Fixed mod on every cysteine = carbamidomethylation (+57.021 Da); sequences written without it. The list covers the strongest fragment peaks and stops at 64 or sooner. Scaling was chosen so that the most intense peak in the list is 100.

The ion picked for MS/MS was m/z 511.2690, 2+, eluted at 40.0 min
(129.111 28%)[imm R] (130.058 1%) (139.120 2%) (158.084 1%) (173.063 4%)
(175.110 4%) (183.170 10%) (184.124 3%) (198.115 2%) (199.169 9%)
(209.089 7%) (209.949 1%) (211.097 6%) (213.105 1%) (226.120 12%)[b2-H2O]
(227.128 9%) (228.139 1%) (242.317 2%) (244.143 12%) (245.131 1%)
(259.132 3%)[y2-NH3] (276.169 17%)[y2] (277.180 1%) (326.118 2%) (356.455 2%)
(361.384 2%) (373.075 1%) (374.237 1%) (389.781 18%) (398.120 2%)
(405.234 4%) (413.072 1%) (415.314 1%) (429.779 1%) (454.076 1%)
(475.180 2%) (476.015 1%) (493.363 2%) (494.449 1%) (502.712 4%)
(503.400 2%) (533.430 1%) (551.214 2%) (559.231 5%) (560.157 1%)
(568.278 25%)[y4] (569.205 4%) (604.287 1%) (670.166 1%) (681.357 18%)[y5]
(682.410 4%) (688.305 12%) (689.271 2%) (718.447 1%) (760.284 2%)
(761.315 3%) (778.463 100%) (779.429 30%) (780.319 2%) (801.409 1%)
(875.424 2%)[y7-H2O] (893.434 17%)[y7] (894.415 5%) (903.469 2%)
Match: KDPLYETR
Estimated confidence: 99%
Other contenders: none
Modified residues: none
Chemical formula: C45H72N12O15
Mass error: -0.6 ppm
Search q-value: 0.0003

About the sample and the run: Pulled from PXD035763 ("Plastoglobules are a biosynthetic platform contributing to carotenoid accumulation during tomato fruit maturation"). Sample organism: Solanum lycopersicum. Enzyme used for proteolysis: trypsin. MS instrument: Orbitrap Exploris 480.